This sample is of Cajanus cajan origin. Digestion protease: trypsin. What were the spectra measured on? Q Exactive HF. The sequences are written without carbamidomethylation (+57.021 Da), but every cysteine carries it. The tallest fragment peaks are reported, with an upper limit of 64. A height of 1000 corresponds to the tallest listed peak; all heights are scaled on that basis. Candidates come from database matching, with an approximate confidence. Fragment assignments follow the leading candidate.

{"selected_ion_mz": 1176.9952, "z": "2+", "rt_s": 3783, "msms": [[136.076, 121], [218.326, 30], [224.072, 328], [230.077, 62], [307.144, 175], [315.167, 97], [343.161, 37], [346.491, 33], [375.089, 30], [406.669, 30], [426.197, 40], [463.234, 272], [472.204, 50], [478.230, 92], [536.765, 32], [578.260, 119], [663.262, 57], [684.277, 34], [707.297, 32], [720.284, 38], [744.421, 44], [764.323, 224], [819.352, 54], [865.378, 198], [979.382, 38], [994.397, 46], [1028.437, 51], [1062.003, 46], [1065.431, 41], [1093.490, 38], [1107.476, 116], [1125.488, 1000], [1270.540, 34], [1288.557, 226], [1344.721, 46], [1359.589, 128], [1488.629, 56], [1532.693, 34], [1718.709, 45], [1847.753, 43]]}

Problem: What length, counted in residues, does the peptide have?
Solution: The peptide is 21 residues long.

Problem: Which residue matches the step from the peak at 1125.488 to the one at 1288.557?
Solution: The spacing comes out at 163.069. That corresponds to tyrosine (Y), residue mass 163.063.

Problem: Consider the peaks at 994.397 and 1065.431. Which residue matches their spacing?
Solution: Gap of 71.034 observed, consistent with residue mass 71.037 for alanine (A).

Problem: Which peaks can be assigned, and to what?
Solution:
y2 +CK: 307.144
y4 +GV: 463.234
y5 +D: 578.260
y6 +E: 707.297
y7 +G: 764.323
y8 +T: 865.378
y9 +Y: 1028.437
y10 +P: 1125.488
y11 +Y: 1288.557
y12 +A: 1359.589
y15 +TEE: 1718.709
y16 +E: 1847.753
b9: 994.397
b10 +A: 1065.431
b13 +YPY: 1488.629
y10-H2O: 1107.476
y11-H2O: 1270.540
int(N(deam)GG): 230.077
int(N(deam)GGL): 343.161
int(PYTGED): 663.262
imm Y: 136.076

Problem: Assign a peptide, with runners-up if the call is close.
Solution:
* YN(deam)GGLETEEAYPYTGEDGVCK (confidence 0.95)